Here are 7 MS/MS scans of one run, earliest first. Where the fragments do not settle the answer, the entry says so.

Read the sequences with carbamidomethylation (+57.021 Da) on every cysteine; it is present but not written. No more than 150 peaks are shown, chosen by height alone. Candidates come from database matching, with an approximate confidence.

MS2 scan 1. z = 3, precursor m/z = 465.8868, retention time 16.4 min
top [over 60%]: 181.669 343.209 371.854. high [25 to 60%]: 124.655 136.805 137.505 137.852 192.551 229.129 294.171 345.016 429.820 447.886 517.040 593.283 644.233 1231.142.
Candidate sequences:
1. RHPSDNTDEPAR selected as M+1, probability 0.75
2. something unlisted, probability 0.25
Assigned peaks: 229.129 [y2-NH3], 294.171 [b2], 343.209 [y3], 593.283 [b5]

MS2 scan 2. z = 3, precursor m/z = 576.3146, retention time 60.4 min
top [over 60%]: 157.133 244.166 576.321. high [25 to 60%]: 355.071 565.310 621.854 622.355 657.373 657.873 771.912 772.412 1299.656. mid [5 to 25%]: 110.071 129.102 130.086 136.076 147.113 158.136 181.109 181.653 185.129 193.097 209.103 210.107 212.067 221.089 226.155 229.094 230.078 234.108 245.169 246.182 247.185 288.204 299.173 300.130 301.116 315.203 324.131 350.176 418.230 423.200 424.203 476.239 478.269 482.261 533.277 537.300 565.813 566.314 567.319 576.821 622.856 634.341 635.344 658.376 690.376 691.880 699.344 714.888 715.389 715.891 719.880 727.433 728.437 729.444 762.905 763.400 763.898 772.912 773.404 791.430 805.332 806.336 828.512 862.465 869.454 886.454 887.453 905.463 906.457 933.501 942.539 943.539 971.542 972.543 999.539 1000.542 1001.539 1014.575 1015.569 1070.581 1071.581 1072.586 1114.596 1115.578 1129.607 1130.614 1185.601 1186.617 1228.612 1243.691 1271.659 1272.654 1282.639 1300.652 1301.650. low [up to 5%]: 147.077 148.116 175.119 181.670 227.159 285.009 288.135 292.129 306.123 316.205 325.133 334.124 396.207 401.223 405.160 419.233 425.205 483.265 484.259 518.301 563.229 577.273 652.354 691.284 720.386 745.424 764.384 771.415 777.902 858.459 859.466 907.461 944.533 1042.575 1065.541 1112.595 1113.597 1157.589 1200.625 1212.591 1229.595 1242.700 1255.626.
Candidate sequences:
1. AINN(deam)ALGGNRPAVYAPK, probability 0.98
Source protein: 3-oxoacyl-[acyl-carrier-protein] synthase 2 (kasB, P9WQD7)
Assigned peaks: 129.102 [y1-H2O], 130.086 [y1-NH3], 136.076 [Y immonium], 147.113 [y1], 148.116 [y1 isotope], 157.133 [a2], 158.136 [a2 isotope], 185.129 [b2], 226.155 [y2-H2O], 227.159 [y2-H2O isotope], 229.094 [internal GGN], 244.166 [y2], 245.169 [y2 isotope], 299.173 [b3], 301.116 [internal NN(deam)A], 315.203 [y3], 316.205 [y3 isotope], 478.269 [y4], 565.310 [y11^2+], 565.813 [y11^2+ isotope], 566.314 [y11^2+ 2nd isotope], 621.854 [y12^2+], 622.355 [y12^2+ isotope], 622.856 [y12^2+ 2nd isotope], 657.373 [y13^2+], 657.873 [y13^2+ isotope], 658.376 [y13^2+ 2nd isotope], 714.888 [y14^2+], 715.389 [y14^2+ isotope], 715.891 [y14^2+ 2nd isotope], 745.424 [y7], 763.400 [y15-NH3^2+], 763.898 [y15-NH3^2+ isotope], 771.912 [y15^2+], 772.412 [y15^2+ isotope], 772.912 [y15^2+ 2nd isotope], 1112.595 [y11-NH3], 1113.597 [y11-NH3 isotope], 1129.607 [y11], 1130.614 [y11 isotope], 1242.700 [y12]

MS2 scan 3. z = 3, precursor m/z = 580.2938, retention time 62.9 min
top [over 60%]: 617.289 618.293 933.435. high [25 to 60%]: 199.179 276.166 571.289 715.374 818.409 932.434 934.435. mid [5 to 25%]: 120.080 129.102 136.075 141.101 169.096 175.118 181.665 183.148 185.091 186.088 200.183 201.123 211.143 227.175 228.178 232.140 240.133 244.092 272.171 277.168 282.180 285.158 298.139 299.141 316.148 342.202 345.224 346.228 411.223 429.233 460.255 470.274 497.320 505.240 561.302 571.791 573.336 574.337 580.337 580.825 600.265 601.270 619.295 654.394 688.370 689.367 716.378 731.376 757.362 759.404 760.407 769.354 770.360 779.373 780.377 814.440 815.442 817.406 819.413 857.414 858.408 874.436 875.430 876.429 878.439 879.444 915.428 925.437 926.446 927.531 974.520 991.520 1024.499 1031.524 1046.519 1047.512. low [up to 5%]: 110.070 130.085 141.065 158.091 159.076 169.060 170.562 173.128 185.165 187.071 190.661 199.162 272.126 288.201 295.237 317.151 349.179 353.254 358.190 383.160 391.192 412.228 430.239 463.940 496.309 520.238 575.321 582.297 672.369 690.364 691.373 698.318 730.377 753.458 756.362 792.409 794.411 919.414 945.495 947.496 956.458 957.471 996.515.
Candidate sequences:
1. PRVDDDAVGVPLTGN(deam)GR, probability 0.35
2. something unlisted, probability 0.65
Assigned peaks: 158.091 [y1-NH3], 175.118 [y1], 232.140 [y2], 349.179 [y7-H2O^2+], 358.190 [y7^2+], 505.240 [y5], 698.318 [b6], 715.374 [y7], 716.378 [y7 isotope], 769.354 [b7], 770.360 [b7 isotope], 814.440 [y8], 815.442 [y8 isotope], 925.437 [b9], 926.446 [b9 isotope], 996.515 [a10], 1024.499 [b10]

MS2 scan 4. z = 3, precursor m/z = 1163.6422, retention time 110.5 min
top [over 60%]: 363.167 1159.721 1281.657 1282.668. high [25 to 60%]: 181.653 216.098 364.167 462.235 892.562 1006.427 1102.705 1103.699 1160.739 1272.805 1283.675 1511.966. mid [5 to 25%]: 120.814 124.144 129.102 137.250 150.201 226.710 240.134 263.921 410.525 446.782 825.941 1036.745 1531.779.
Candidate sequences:
1. VFAIKPPCPEPAAADPTDVPAAIGPLPPVTLLPR selected as M+1, probability 0.60
2. something unlisted, probability 0.40
Assigned peaks: 240.134 [internal PAA], 446.782 [y8^2+], 892.562 [y8], 1102.705 [y10], 1103.699 [y10 isotope], 1159.721 [y11], 1272.805 [y12]

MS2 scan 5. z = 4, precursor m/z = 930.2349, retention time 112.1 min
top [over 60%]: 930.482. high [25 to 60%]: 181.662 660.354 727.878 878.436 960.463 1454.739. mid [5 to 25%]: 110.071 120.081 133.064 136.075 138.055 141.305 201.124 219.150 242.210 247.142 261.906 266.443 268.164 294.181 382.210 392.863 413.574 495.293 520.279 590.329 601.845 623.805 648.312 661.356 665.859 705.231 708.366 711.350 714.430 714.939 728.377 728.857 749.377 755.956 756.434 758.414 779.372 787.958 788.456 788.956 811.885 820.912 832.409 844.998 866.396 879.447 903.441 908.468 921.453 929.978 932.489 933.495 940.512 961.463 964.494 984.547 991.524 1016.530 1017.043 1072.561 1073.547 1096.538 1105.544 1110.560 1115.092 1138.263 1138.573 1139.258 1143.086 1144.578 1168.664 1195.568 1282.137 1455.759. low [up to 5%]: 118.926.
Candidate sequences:
1. AM(ox)TSAGLIDIAPHQISSVAANVVPGLNLGAGDPMSGLR selected as M+1, probability 0.60
2. something unlisted, probability 0.40
Assigned peaks: 110.071 [H immonium], 382.210 [internal PGLN], 495.293 [internal PGLNL], 648.312 [b7], 660.354 [y6], 661.356 [y6 isotope], 727.878 [y15^2+], 728.377 [y15^2+ isotope], 832.409 [y8], 903.441 [y9], 960.463 [y10], 961.463 [y10 isotope], 1073.547 [y11], 1454.739 [y15]

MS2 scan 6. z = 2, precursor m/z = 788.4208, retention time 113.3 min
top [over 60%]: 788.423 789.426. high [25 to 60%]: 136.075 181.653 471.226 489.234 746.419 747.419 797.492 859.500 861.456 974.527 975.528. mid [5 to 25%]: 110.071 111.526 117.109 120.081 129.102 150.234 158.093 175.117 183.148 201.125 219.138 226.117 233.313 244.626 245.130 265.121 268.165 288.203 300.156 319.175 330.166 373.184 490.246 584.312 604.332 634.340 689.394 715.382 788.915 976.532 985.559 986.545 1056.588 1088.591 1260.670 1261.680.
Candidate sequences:
1. FPAGFAGMPALLDIR, probability 0.99
Source protein: 2-heptyl-1-hydroxyquinolin-4(1H)-one methyltransferase (htm, P9WKL5)
Assigned peaks: 120.081 [F immonium], 158.093 [y1-NH3], 175.117 [y1], 226.117 [internal PAG], 245.130 [b2], 288.203 [y2], 373.184 [b4], 788.423 [precursor^2+], 797.492 [y7], 985.559 [y9], 1056.588 [y10], 1260.670 [y12], 1261.680 [y12 isotope]

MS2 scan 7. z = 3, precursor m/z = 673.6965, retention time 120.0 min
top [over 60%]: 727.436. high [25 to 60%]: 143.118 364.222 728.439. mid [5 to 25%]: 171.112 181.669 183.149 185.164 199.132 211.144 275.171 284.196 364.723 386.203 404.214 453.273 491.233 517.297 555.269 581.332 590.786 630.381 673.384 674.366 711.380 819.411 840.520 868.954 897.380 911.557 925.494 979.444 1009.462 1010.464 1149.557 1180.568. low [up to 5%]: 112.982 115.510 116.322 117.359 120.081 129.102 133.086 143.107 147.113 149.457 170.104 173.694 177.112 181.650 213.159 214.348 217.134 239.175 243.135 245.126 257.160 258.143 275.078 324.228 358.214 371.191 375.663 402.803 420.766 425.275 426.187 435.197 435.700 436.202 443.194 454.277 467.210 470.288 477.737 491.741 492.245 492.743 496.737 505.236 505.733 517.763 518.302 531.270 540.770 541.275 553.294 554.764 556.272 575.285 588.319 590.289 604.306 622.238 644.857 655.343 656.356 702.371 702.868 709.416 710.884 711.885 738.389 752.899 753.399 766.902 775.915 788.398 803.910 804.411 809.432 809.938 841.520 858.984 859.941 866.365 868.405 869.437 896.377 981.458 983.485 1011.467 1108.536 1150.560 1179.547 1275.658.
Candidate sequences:
1. AVIVSEPFLVAIPILEQK, carrying an iron(III) ion in place of three protons (+52.911 Da) at an undetermined site, probability 0.90
Source protein: Putative ligase Rv1013 (pks16, O05598)
Assigned peaks: 120.081 [F immonium], 129.102 [y1-H2O], 143.118 [a2], 147.113 [y1], 171.112 [b2], 183.149 [internal IP-CO], 185.164 [internal VI-CO], 211.144 [internal IP], 213.159 [internal VI], 217.134 [internal PF-CO], 243.135 [internal LE], 245.126 [internal PF], 257.160 [y2-H2O], 258.143 [y2-NH3], 275.171 [y2], 284.196 [b3], 324.228 [internal IPI], 358.214 [internal PFL], 364.222 [y6^2+], 364.723 [y6^2+ isotope], 371.191 [internal LEQ], 386.203 [y3-H2O], 404.214 [y3], 420.766 [y7^2+], 453.273 [internal PILE], 454.277 [internal PILE isotope], 517.297 [y4], 518.302 [y4 isotope], 581.332 [internal PILEQ], 630.381 [y5], 709.416 [y6-H2O], 727.436 [y6], 728.439 [y6 isotope], 840.520 [y7], 841.520 [y7 isotope], 859.941 [y15-NH3^2+], 896.377 [b8], 911.557 [y8], 981.458 [a9], 1009.462 [b9], 1108.536 [b10], 1179.547 [b11]

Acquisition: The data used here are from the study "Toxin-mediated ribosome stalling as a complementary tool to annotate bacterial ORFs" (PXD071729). The sample is from Mycobacterium tuberculosis H37Rv. Protease: trypsin. MS used: Orbitrap Eclipse.